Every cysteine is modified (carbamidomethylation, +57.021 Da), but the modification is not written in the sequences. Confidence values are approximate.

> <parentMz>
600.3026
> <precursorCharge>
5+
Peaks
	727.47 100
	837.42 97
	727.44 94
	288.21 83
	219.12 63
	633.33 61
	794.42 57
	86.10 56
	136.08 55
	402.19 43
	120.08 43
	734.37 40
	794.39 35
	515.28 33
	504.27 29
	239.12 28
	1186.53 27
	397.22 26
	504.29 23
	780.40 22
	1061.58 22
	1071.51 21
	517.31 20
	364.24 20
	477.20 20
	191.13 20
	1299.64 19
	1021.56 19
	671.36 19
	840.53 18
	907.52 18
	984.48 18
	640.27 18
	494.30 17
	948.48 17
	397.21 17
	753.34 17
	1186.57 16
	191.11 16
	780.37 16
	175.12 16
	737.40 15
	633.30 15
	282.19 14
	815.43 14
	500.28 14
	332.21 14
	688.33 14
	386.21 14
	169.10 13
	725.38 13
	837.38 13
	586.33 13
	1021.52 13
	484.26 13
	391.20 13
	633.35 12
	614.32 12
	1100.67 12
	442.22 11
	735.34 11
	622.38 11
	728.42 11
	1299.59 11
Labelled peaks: y4 = 494.30, y6 +DQ = 737.40, y7 +G = 794.42, y9 +NL = 1021.52, b2 +TH = 239.12, b3 +Y = 402.19, b5 +IV = 614.32, b6 +G = 671.36, b8 +YN = 948.48, immonium L/I = 86.10, immonium Y = 136.08
Best candidate: THYIVGYNLPSYEYLYNLGDQYALK (confidence 0.90)
Modifications: none; Formula: C142H201N31O41; Monoisotopic mass: 2996.4596 Da; Intensity explained: 20%; Bond coverage: 9 of 24; From protein: Dolichyl-diphosphooligosaccharide--protein glycosyltransferase subunit 1 (RPN1, P04843); Location: 328-352; Protein's organism: Homo sapiens; Neutral mass: 2996.477 Da; Order not shown by the fragments: T1-H2, I4-V5, Y7-N8, L9-Y16, N17-L18, D20-Q21, Y22-K25

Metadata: Species of origin: Homo sapiens. Proteins were cut into peptides with trypsin. Measurements were performed with TripleTOF 5600 as the instrument.